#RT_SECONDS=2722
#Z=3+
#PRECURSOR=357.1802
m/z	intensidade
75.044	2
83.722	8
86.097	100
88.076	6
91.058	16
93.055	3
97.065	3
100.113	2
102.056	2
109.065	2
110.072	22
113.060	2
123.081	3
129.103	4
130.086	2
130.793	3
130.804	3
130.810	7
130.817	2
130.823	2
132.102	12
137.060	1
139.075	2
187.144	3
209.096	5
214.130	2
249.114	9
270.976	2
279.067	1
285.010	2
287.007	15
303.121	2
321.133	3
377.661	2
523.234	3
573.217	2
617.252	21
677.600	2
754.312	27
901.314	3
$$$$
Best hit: TRDEDHIAL [good, 90%]
PTMs: none
Calculated monoisotopic mass: 1068.5200 Da
Error: -1.1 ppm
Explained intensity: 60%
Cleavages seen: 3 of 8
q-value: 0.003
From protein: SRSF protein kinase 1 (SRPK1, Q96SB4)
Precursor neutral mass: 1068.519 Da
Stretches of unproven order: T1-D5, I7-A8
Fragment assignments: imm(L/I) = 86.097, b6 = 754.312, imm(H) = 110.072, b5 = 617.252, y1 = 132.102, imm(E) = 102.056, b6 2+ = 377.661

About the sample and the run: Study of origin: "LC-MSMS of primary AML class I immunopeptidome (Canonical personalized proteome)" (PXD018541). The sample under study is from Homo sapiens. Sample conditions: material: leukemic blasts; clinical group: acute myeloid leukemia; extract: MHC class I peptides. These are peptides measured without any protease digest. Instrument used: Q Exactive HF.